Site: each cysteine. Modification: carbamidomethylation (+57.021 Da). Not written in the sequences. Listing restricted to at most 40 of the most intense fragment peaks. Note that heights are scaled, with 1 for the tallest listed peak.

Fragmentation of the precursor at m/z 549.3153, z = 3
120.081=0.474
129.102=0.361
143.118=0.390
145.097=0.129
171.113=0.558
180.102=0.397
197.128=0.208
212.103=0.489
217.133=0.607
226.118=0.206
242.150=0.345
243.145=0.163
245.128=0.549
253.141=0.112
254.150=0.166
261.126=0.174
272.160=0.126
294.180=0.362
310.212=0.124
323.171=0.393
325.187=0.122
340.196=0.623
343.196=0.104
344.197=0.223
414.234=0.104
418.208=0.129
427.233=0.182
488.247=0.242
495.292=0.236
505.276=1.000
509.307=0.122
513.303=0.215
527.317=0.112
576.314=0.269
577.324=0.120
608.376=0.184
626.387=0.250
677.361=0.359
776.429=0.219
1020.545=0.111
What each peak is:
| m/z | ion |
|---|---|
| 294.180 | y2 |
| 505.276 | y4 |
| 253.141 | y4^2+ |
| 576.314 | y5 |
| 677.361 | y6 |
| 776.429 | y7 |
| 1020.545 | y9 |
| 171.113 | b2 |
| 242.150 | b3 |
| 513.303 | b6 |
| 626.387 | b7 |
| 488.247 | y4-NH3 |
| 495.292 | b6-H2O |
| 608.376 | b7-H2O |
| 143.118 | a2 |
| 212.103 | int(PN) |
| 217.133 | int(PF-CO) |
| 243.145 | int(NK) |
| 245.128 | int(PF) |
| 254.150 | int(LTG-H2O) |
| 272.160 | int(LTG) |
| 340.196 | int(PNK) |
| 343.196 | int(ALTG) |
| 344.197 | int(PFV) |
| 120.081 | imm F |
Candidates, best first:
* VAALTGLPFVTAPNKF, probability 98%
PTMs: none; Elemental formula: C79H124N18O20; Precursor error: +0.1 ppm; Protein: Fumarate hydratase, mitochondrial (FH, P07954); Taxon: Homo sapiens; Neutral mass: 1644.924 Da

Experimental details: The origin of the sample is Homo sapiens. Acquired with HCD fragmentation.